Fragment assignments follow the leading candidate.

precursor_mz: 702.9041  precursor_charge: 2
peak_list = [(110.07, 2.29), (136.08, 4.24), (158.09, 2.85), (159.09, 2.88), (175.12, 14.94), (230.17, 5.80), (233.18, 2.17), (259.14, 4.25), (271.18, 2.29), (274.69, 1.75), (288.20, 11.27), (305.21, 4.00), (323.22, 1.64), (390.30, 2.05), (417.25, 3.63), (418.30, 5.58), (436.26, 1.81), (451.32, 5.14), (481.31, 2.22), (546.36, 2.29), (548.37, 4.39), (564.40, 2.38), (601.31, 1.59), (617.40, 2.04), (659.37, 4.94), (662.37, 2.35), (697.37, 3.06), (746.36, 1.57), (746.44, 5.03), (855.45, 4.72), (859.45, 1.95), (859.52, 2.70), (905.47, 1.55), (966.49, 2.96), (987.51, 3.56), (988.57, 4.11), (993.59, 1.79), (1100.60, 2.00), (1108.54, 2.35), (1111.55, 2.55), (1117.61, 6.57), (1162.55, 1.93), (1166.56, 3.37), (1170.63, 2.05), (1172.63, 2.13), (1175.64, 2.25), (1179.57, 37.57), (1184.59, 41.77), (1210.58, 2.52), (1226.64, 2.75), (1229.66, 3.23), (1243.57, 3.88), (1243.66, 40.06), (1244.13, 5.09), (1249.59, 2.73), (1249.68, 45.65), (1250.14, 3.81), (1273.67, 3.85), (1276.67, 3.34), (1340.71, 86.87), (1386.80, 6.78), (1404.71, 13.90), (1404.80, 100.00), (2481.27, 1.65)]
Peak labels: 175.12 -> y1 +R | 288.20 -> y2 +L | 417.25 -> y3 +E | 659.37 -> y5 +IE | 859.45 -> y7 +AE | 987.51 -> y8 +Q | 418.30 -> b1 +[+304.2071]-L | 546.36 -> b2 +Q | 617.40 -> b3 +A | 746.44 -> b4 +E | 859.52 -> b5 +I | 988.57 -> b6 +E | 1117.61 -> b7 +E | 158.09 -> y1-NH3 | 271.18 -> y2-NH3 | 390.30 -> a1 | 1404.80 -> p | 305.21 -> cleaved tag
Top candidate: [+304.2071]-LQAEIEELR 45% / [+304.2071]-LQAELEELR 45%

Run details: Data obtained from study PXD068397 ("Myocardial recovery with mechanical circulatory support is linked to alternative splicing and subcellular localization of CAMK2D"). Source organism: Homo sapiens. Enzyme used for proteolysis: trypsin. Acquisition instrument: Q Exactive HF-X. The peak lists were processed by MaxQuant, which moves fragments of known charge to their 1+ m/z.